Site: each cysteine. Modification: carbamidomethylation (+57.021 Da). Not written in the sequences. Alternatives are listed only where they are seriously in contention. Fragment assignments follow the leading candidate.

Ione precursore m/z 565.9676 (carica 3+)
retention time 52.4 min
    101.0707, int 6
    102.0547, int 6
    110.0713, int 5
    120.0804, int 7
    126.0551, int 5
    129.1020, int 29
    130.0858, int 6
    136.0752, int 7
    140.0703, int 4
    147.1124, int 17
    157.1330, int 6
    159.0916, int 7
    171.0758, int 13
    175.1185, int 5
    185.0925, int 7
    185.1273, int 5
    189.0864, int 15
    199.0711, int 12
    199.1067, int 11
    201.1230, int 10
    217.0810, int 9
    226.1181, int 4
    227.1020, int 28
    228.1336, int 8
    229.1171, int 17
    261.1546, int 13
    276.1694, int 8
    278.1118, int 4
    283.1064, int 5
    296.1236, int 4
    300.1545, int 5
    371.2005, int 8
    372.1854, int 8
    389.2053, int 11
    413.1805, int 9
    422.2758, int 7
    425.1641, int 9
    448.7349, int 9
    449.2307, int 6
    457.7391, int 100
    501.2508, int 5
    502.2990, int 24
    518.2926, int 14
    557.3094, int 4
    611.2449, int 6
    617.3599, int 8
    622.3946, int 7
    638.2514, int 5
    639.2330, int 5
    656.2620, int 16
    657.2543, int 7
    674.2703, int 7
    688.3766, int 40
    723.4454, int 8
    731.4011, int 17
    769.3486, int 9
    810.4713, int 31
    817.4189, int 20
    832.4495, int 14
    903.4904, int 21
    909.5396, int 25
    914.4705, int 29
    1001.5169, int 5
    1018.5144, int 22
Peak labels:
| m/z | ion |
|---|---|
| 147.1124 | y1 |
| 422.2758 | y3 |
| 622.3946 | y5 |
| 723.4454 | y6 |
| 810.4713 | y7 |
| 909.5396 | y8 |
| 674.2703 | b6 |
| 129.1020 | y1-18 |
| 130.0858 | y1-17 |
| 656.2620 | b6-18 |
| 657.2543 | b6-17 |
| 769.3486 | b7-18 |
| 101.0707 | a1 |
| 102.0547 | E immonium |
| 120.0804 | F immonium |
Call: QTNENSIVSTTVFKK
ID confidence: 99%
Lower-ranked matches: none in contention
Mods: none | Chemical formula: C73H122N20O26 | Monoisotopic mass: 1694.8839 Da | Matched intensity: 23% | Bond coverage: 7 of 14 | Measured neutral mass: 1694.881 Da
Probably co-isolated: IDATNVEITR (2+, m/z 566.30): y1 175.1185, b2 229.1171, b3 300.1545, y4 518.2926, y5 617.3599, y6 731.4011, y7 832.4495, y8 903.4904, y9 1018.5144

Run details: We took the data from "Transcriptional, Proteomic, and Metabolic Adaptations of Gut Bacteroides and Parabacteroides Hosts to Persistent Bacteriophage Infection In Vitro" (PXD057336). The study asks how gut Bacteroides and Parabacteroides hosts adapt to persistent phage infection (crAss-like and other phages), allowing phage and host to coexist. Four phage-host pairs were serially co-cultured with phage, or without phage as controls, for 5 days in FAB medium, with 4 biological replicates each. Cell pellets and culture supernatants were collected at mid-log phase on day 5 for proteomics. Proteolysis was carried out with trypsin. The fragmentation method was HCD, and the measurements were made on Orbitrap Exploris 480.